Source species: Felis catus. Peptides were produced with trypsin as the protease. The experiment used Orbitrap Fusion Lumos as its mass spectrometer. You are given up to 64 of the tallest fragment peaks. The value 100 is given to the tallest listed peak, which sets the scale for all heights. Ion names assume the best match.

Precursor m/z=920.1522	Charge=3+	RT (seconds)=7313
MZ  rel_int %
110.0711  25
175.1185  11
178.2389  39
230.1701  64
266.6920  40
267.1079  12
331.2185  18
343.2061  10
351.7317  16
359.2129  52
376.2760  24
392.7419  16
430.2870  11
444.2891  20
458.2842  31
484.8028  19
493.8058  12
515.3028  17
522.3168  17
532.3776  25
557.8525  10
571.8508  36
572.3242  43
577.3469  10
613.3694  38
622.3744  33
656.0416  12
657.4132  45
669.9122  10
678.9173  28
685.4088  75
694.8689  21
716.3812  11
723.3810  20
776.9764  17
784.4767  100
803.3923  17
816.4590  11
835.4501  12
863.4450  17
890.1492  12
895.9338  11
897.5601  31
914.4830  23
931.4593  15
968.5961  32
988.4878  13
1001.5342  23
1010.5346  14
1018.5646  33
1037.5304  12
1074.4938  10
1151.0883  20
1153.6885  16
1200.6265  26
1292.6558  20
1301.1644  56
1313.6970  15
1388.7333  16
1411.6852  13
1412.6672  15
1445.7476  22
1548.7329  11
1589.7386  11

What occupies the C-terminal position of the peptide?
Lysine, written K.

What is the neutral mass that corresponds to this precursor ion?
Taking the proton mass 1.00728 off the m/z and then multiplying by 3 gives 2757.435 Da.

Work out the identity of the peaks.
y1+ (376.2760), y2+ (532.3776), y2++ (266.6920), y6+ (1018.5646), y9+ (1388.7333), y9++ (694.8689), y10+ (1445.7476), y10++ (723.3810), y11++ (803.3923), y13++ (895.9338), y14++ (931.4593), y16++ (1037.5304), y19++ (1151.0883), y20++ (1200.6265), b1+ (359.2129), b2+ (458.2842), b3+ (515.3028), b4+ (572.3242), b5+ (685.4088), b6+ (784.4767), b7+ (897.5601), b8+ (968.5961), b10+ (1153.6885), b11+ (1313.6970), y4-NH3+ (816.4590), y6-NH3+ (1001.5342), a1+ (331.2185), a2+ (430.2870), a5+ (657.4132), precursor-NH3+++ (914.4830), cleaved tag (230.1701)

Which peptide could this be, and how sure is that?
[+229.1629]-EVGGIVLANAC[+57.0215]GPC[+57.0215]IGQWDRK[+229.1629]
Estimated probability: 0.99

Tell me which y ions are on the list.
y1, y2, y6, y9, y10, y11, y13, y14, y16, y19 and y20.

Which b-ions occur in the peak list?
b1, b2, b3, b4, b5, b6, b7, b8, b10 and b11.